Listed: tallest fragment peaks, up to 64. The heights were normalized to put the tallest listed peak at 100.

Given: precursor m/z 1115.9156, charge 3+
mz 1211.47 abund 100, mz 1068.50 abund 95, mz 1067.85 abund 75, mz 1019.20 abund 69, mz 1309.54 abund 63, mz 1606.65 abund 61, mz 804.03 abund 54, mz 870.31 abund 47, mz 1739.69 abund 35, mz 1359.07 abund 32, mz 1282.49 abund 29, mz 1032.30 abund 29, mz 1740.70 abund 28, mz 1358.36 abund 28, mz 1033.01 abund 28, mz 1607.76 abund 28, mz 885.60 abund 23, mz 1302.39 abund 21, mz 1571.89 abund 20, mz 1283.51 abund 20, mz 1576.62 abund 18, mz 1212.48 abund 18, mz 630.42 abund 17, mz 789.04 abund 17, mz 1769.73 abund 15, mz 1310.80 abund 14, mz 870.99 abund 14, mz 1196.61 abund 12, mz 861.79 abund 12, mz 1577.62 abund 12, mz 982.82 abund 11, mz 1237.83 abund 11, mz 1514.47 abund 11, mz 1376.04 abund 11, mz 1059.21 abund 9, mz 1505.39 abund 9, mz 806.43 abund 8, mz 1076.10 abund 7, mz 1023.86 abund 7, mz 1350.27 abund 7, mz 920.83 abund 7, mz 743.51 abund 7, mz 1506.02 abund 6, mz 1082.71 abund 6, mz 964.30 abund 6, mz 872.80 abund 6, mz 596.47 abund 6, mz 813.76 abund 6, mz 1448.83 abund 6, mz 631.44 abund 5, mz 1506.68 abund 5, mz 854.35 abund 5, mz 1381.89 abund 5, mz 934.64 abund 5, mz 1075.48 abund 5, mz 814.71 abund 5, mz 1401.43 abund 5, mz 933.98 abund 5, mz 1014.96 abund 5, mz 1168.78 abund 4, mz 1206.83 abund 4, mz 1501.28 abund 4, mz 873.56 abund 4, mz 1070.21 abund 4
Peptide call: RYEFPLQFDIPVAYPQVAPEIELPTLDGK
Reliability: 99%
Chemical formula: C158H237N35O45; Mass error: -2.5 ppm; Bond coverage: 14 of 28; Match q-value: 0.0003; From protein: Ubiquitin-fold modifier-conjugating enzyme 1 (Os10g0205200, Q8S625); Location: 80-108; Taxon: Oryza sativa
What each peak is:
y11	1211.47
y12 +A	1282.49
y15 +PQV	1606.65
y15^2	804.03
y16 +Y	1769.73
y16^2	885.60
y17^2 +A	920.83
y19^2 +PV	1019.20
y20^2 +I	1075.48
y25^2	1376.04
b10	1309.54
b13 +PVA	1576.62
b13^2	789.04
b14 +Y	1739.69
b14^2	870.31
b16^2 +PQ	982.82
b17^2 +V	1032.30
b18^2 +A	1068.50
b21^2 +PEI	1237.83
b22^2 +E	1302.39
b23^2 +L	1359.07
b26^2 +PTL	1514.47
b27^2 +D	1571.89
y8-H2O	854.35
b14-NH3^2 or b14-H2O^2	861.79
y11 13C	1212.48
y12 13C	1283.51
b13 13C	1577.62
y15 13C	1607.76
b14 13C	1740.70

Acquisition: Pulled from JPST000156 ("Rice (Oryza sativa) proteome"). Sample from Oryza sativa. Sample conditions: material: undifferentiated cultured cells; extract: tryptic digest; fraction: IEF fraction 1. Digestion of the proteins employed trypsin. Data acquired on LTQ Orbitrap. MS2 resolution: low (0.5 m/z tolerance).